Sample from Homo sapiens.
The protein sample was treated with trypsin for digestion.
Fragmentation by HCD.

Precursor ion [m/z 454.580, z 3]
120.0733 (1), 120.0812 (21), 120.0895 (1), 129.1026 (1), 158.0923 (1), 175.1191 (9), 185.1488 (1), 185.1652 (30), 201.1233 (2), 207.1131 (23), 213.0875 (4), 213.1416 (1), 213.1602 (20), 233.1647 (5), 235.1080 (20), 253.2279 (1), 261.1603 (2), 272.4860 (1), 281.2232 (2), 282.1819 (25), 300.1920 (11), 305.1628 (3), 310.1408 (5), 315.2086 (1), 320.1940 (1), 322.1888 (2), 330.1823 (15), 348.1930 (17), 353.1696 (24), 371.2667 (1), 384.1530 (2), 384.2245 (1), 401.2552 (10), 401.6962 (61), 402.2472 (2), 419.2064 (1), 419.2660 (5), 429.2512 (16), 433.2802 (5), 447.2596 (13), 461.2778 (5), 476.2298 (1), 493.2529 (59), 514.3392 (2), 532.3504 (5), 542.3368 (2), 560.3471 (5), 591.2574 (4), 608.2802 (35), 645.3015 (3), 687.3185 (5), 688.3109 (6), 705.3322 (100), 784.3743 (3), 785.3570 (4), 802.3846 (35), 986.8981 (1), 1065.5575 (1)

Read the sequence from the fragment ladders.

The 3+ precursor ion, m/z 454.580, has neutral mass 1360.718 Da.

y ladder, starting at 19.018 for water plus a proton, read from the C-terminus:
y1 175.1191: +156.1013 = R
y2 322.1888: +147.0697 = F
y4 493.2529: +171.0641 = a mass that would fit G + N
y5 608.2802: +115.0273 = D
y6 705.3322: +97.0520 = P
y7 802.3846: +97.0524 = P
How far from the last y ion to MH+? 559.34 = a gap of unknown composition

The b-ion series, read from the N-terminus, with a start of 1.007 (one proton):
b2 213.1602: +212.1529 = a mass that would fit L/I + V
b3 300.1920: +87.0318 = S
b4 447.2596: +147.0676 = F
b5 560.3471: +113.0875 = L/I

From these steps alone: [212.1529]SFLPPD[171.0641]FR. Read L as L or I.

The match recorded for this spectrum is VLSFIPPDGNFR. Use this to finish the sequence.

Gap 212.1529 -> VL (212.152)
Gap 171.0641 -> GN (171.064)
The whole peptide comes to 1360.714 Da, against 1360.718 measured.

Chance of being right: 99%
Ion assignments: immonium F at 120.0812 | y1-NH3 at 158.0923 | y1 at 175.1191 | a2 at 185.1652 | internal LS at 201.1233 | internal SF-CO at 207.1131 | internal PD at 213.0875 | b2 at 213.1602 | internal FI-CO at 233.1647 | internal SF at 235.1080 | internal FI at 261.1603 | b3-H2O at 282.1819 | b3 at 300.1920 | y2-NH3 at 305.1628 | internal PPD at 310.1408 | y2 at 322.1888 | internal LSF-H2O at 330.1823 | internal LSF at 348.1930 | y6²⁺ at 353.1696 | internal PDGN at 384.1530 | y7²⁺ at 401.6962 | y3-NH3 at 419.2064 | a4 at 419.2660 | b4-H2O at 429.2512 | b4 at 447.2596 | internal LSFI at 461.2778 | y4-NH3 at 476.2298 | y4 at 493.2529 | a5 at 532.3504 | b5-H2O at 542.3368 | b5 at 560.3471 | y5-NH3 at 591.2574 | y5 at 608.2802 | y6-H2O at 687.3185 | y6-NH3 at 688.3109 | y6 at 705.3322 | y7-H2O at 784.3743 | y7-NH3 at 785.3570 | y7 at 802.3846